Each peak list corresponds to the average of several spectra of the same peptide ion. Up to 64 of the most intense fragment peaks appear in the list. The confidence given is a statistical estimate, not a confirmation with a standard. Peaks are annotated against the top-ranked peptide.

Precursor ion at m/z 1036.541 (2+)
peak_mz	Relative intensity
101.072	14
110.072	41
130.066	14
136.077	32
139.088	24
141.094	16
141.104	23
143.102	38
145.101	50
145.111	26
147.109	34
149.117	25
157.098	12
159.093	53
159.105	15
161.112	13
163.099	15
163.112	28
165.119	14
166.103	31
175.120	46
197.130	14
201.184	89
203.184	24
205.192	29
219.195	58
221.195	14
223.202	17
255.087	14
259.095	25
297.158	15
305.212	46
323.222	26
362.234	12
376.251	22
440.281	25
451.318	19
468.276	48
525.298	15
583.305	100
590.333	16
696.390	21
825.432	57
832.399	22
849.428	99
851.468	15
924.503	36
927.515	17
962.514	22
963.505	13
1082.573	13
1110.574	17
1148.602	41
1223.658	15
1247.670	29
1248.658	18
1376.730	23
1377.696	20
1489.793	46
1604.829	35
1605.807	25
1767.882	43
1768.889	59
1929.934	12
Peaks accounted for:
  175.120 y1
  849.428 y7
  962.514 y8
  1148.602 y9
  1247.670 y10
  1376.730 y11
  1489.793 y12
  1604.829 y13
  468.276 b1
  583.305 b2
  696.390 b3
  825.432 b4
  924.503 b5
  1110.574 b6
  1223.658 b7
  832.399 y7-NH3
  440.281 a1
  297.158 internal-PAQ
  101.072 imm. Q
  136.077 imm. Y
  159.093 imm. W
  305.212 cleaved tag
  963.505 y8 iso1
  1248.658 y10 iso1
  1605.807 y13 iso1
Suggested sequence: [+304.2054]-YDLEVWIPAQNTYR
Confidence: very high
Elemental formula: C89[13C]7H142N23[15N]O27
Theoretical neutral mass: 2071.0681 Da
Bond coverage: 8 of 13
Stretches of unproven order: P8-Y13

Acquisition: Source species: Escherichia coli. Fragmentation type: HCD.